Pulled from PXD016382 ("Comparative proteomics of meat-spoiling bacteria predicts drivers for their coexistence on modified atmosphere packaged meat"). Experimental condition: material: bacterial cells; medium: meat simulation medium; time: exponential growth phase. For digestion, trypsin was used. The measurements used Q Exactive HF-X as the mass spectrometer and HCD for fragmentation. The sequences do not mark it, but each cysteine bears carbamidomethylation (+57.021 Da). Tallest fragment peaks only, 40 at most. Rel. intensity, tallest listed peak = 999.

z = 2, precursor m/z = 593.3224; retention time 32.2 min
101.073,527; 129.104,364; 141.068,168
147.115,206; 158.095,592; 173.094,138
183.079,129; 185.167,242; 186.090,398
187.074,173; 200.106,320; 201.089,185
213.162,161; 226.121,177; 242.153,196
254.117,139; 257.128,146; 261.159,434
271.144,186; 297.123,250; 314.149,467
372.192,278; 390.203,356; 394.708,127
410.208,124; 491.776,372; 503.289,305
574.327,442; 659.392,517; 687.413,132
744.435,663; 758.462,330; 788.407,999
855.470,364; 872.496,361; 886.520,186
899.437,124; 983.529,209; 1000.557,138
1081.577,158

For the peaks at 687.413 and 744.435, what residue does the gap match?
A gap of 57.022 fits glycine (G), residue mass 57.021.

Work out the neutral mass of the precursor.
1184.630 Da [(m/z − 1.00728) × 2].

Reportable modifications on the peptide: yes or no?
No.

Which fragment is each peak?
{"y1+": 147.12, "y2+": 261.16, "y3+": 390.20, "y4+": 503.29, "y5+": 574.33, "y6+": 687.41, "y7+": 744.44, "y8+": 872.50, "y9+": 1000.56, "b2+": 186.09, "b3+": 314.15, "y1-H2O+": 129.10, "y3-H2O+": 372.19, "y8-NH3+": 855.47, "y9-NH3+": 983.53, "y9-H2O++": 491.78, "b3-NH3+": 297.12, "a2+": 158.10, "internal-AQ": 200.11, "internal-GLA": 242.15, "internal-QQ": 257.13, "imm Q": 101.07}

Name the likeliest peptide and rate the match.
{"NAQQGLAIENK": 0.99}

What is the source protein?
DUF916 and DUF3324 domain-containing protein (RAK27_13210, A0AAW9K4E7, Carnobacterium maltaromaticum), residues 163 to 173.

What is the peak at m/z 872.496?
m/z 872.496 is labelled y8+, which refers to the last 8 residues (QGLAIENK), charge 1+.

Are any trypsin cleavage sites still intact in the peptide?
The peptide contains none.